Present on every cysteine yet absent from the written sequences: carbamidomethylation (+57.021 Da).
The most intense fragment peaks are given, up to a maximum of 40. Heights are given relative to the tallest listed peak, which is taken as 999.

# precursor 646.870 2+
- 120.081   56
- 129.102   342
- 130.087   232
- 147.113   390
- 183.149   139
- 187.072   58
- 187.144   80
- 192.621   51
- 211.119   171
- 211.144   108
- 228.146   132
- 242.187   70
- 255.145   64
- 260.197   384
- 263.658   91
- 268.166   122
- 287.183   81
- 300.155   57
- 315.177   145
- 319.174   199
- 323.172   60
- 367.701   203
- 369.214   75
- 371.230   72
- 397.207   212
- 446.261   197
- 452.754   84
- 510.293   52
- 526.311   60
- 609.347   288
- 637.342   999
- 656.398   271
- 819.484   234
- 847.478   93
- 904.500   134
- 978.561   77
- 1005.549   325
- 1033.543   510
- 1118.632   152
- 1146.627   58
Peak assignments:
y1	147.113
y2	260.197
y4	446.261
y6	656.398
y9	978.561
b2	228.146
b3	315.177
b6	637.342
b6 2+	319.174
b7 2+	367.701
b8	847.478
b9	904.500
b9 2+	452.754
b10	1033.543
b11	1146.627
y1-H2O	129.102
y1-NH3	130.087
y2-H2O	242.187
y3-H2O	371.230
b2-NH3	211.119
a3	287.183
a6	609.347
a8	819.484
a10	1005.549
a11	1118.632
int PL-CO	183.149
int GE	187.072
int PL	211.144
int PLG	268.166
int LGE	300.155
int PPQ	323.172
int PLGE	397.207
int PLGEL	510.293
Assignment: ARSPPQPLGELK
Estimated confidence: almost certain
Formula: C57H97N17O17 | Backbone bonds with an ion: 8 of 11 | Measured neutral mass: 1291.725 Da

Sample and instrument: Recorded for this sample: run type: standard. These are HCD spectra. Source: synthetic peptides.